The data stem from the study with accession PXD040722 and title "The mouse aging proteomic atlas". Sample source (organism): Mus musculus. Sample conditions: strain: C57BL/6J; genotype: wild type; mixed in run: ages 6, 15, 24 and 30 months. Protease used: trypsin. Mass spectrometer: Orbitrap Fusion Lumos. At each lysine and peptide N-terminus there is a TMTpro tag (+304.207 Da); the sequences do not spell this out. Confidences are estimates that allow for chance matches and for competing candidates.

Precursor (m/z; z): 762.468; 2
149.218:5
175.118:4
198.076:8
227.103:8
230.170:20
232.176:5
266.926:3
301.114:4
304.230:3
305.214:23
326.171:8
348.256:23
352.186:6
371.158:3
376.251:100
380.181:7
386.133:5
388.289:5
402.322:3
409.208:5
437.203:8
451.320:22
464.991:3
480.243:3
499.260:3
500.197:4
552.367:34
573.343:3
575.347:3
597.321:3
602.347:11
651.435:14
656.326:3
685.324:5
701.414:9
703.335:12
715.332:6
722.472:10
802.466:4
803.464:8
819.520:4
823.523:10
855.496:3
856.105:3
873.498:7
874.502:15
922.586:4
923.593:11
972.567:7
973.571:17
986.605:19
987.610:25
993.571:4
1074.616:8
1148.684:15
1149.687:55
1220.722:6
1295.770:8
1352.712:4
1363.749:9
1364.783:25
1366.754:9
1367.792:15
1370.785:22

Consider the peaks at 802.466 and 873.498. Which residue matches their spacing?
The gap equals 71.032 and corresponds to alanine (A), which has a residue mass of 71.037.

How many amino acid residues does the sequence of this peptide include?
Number of residues: 9.

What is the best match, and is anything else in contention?
APEVTAVTK
Assignment confidence: firm

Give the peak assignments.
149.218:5 ?
175.118:4 ?
198.076:8 ?
227.103:8 ?
230.170:20 ?
232.176:5 ?
266.926:3 ?
301.114:4 ?
304.230:3 ?
305.214:23 whole tag
326.171:8 internal-PEV
348.256:23 a1
352.186:6 ?
371.158:3 ?
376.251:100 b1
380.181:7 ?
386.133:5 ?
388.289:5 ?
402.322:3 ?
409.208:5 ?
437.203:8 ?
451.320:22 y1
464.991:3 ?
480.243:3 ?
499.260:3 ?
500.197:4 ?
552.367:34 y2
573.343:3 ?
575.347:3 ?
597.321:3 internal-PEVTAV
602.347:11 b3
651.435:14 y3
656.326:3 ?
685.324:5 ?
701.414:9 b4
703.335:12 ?
715.332:6 ?
722.472:10 y4
802.466:4 b5
803.464:8 ?
819.520:4 ?
823.523:10 y5
855.496:3 b6-H2O
856.105:3 ?
873.498:7 b6
874.502:15 ?
922.586:4 y6
923.593:11 ?
972.567:7 b7
973.571:17 ?
986.605:19 ?
987.610:25 ?
993.571:4 ?
1074.616:8 ?
1148.684:15 y8
1149.687:55 ?
1220.722:6 ?
1295.770:8 ?
1352.712:4 ?
1363.749:9 ?
1364.783:25 ?
1366.754:9 ?
1367.792:15 ?
1370.785:22 ?

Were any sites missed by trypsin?
Zero.

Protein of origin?
Titin (Ttn, A2ASS6), residues 24531 to 24539.

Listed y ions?
y1, y2, y3, y4, y5, y6 and y8.

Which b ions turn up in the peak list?
b1, b3, b4, b5, b6 and b7.